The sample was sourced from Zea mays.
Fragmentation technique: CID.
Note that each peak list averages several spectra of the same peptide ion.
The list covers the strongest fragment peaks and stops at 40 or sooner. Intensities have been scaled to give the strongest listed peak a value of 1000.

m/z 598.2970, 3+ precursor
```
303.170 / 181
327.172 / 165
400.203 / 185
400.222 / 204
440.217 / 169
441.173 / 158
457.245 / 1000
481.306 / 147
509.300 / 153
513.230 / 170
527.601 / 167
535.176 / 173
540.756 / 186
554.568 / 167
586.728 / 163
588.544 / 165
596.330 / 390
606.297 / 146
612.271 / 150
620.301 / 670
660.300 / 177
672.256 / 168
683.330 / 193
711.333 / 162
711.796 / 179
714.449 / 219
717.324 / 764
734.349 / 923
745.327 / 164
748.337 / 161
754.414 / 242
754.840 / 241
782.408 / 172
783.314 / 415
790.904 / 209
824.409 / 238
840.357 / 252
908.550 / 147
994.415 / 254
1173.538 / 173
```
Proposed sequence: GPLQISWNYNYGPAGR (almost certain, 99%)
Modifications: none; Intensity explained: 56%; Bond coverage: 8 of 15
Matched peaks: 303.170 y3 | 400.222 y4 | 440.217 y5-NH3 | 441.173 YNY internal | 457.245 y5 | 481.306 a5 | 509.300 b5 | 596.330 b6 | 620.301 y6 | 717.324 y7-NH3 | 734.349 y7 | 754.414 a7 | 754.840 y13-NH3++ | 782.408 b7 | 994.415 y9-NH3 | 1173.538 b10